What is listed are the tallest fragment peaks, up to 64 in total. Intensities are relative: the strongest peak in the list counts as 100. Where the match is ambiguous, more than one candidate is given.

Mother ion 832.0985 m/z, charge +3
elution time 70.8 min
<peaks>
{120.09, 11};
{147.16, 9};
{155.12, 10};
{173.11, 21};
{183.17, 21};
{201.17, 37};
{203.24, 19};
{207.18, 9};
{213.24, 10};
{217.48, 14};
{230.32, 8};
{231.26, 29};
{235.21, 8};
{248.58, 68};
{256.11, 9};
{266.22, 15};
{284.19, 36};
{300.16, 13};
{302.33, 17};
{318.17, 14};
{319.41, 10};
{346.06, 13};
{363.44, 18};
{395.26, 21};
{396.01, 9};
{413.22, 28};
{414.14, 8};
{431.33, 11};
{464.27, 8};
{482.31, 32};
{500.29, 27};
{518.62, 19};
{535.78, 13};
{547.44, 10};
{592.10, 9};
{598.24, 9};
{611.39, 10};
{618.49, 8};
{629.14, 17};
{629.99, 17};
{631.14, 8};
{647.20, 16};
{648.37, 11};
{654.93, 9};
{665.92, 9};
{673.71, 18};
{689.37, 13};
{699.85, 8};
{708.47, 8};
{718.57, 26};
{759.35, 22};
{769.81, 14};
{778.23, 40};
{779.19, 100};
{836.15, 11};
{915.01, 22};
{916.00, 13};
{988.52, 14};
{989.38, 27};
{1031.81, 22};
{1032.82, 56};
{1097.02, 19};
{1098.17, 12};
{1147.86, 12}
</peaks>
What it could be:
1. EATESFASDPILYRPVAVALDTK selected as M+1	0.75
Precursor neutral mass: 2493.274 Da (M+1 peak)
Fragment annotation:
y2: 248.58
y3: 363.44
y5: 547.44
y10²⁺: 535.78
y12²⁺: 673.71
y14²⁺: 778.23
y15²⁺: 836.15
y20²⁺: 1097.02
b2: 201.17
b3: 302.33
b4: 431.33
b7-H2O: 718.57
a7: 708.47
b5 or b10²⁺: 518.62

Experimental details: The analysed material came from Mus musculus. Sample conditions: material: retina; genotype: RhoP23H/WT heterozygous; health: retinitis pigmentosa model (autosomal dominant). Proteolytic enzyme: trypsin. Precursors were fragmented using HCD; instrument: Orbitrap Fusion Lumos. Low-resolution MS/MS; allow 0.5 m/z on fragment masses.